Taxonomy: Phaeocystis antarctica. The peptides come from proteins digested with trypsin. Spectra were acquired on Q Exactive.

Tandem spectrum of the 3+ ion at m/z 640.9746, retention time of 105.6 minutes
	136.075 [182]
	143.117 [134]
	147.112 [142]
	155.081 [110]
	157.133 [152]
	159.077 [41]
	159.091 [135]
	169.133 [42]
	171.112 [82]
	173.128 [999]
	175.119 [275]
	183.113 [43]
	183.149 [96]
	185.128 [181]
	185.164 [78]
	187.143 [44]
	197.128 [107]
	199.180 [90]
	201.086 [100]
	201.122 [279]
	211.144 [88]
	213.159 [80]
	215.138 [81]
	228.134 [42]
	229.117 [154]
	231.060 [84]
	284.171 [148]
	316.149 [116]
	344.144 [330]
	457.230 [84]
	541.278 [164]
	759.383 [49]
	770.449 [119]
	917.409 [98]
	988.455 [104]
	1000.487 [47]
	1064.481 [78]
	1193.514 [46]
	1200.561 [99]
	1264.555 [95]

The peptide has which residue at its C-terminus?
K, that is, lysine.

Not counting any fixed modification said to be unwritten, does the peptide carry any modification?
Yes, it is modified: oxidation on M12.

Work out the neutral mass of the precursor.
A neutral mass of 1919.902 Da follows from (m/z − 1.00728) × 3.

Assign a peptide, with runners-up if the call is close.
SIDDLIAEFTQM[Oxidation]AADHK (very likely, 90%)

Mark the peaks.
  147.112 y1
  157.133 internal IA-CO
  173.128 a2
  183.113 b2-H2O
  185.128 internal IA
  201.086 internal AE
  201.122 b2
  229.117 internal ID
  231.060 internal DD
  284.171 y2
  316.149 b3
  344.144 internal IDD
  457.230 internal IDDL
  917.409 y8
  1000.487 y9-CH4SO
  1064.481 y9
  1193.514 y10
  1200.561 y11-CH4SO
  1264.555 y11

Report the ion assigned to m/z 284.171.
That's y2 at m/z 284.171, in other words the last 2 residues (HK), charge 1+.

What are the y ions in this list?
y1, y2, y8, y9, y10 and y11.